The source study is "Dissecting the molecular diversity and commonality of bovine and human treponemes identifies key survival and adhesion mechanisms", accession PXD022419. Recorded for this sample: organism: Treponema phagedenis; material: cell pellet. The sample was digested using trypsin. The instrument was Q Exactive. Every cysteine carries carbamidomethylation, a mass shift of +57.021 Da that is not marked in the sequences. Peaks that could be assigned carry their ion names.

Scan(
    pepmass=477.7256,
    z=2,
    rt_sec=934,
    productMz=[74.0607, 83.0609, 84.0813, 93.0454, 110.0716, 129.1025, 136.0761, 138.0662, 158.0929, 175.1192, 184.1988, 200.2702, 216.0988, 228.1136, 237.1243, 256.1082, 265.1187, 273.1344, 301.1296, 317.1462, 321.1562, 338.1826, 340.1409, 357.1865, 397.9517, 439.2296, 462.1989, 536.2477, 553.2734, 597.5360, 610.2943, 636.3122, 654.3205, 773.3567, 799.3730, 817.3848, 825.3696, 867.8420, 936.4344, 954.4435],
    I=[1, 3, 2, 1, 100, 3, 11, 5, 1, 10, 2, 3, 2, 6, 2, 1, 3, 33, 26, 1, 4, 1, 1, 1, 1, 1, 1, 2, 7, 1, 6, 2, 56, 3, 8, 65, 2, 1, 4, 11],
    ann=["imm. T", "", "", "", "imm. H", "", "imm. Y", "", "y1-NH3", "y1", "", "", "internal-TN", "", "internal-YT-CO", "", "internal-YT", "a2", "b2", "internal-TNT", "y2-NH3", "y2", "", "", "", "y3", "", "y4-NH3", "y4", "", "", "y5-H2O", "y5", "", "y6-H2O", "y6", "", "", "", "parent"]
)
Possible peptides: {"HYTNTYR": 0.99}
Mods: none
Calculated mass: 953.4355 Da
Mass error: +1.2 ppm
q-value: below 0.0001
Neutral mass: 953.437 Da
Residues whose order the peaks leave open: none